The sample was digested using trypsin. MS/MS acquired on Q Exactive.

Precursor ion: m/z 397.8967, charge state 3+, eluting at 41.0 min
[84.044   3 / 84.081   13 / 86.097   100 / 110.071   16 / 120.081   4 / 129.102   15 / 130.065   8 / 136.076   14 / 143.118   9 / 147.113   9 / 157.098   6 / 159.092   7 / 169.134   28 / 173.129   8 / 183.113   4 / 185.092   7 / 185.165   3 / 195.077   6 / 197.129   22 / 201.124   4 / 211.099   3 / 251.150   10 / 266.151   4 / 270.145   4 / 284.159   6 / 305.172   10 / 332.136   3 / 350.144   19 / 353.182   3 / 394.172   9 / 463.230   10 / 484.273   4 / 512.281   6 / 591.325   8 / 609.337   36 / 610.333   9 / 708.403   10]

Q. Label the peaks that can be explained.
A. K-NH3 immonium at 84.081; L/I immonium at 86.097; H immonium at 110.071; y1-H2O at 129.102; y1 at 147.113; internal SP-CO at 157.098; internal PV-CO at 169.134; a2 at 173.129; b2-H2O at 183.113; internal SP at 185.092; internal PV at 197.129; b2 at 201.124; internal HL at 251.150; internal SPV-H2O at 266.151; b3-H2O at 270.145; internal SPV at 284.159; y5^2+ at 305.172; internal PDH at 350.144; internal PDHL at 463.230; b5 at 484.273; y4 at 512.281; y5-H2O at 591.325; y5 at 609.337; y6 at 708.403

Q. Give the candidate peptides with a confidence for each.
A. LSSPVVPDHLK (almost certain)

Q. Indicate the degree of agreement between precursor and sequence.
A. The m/z calculates to 397.8959, so the error is +2.0 ppm.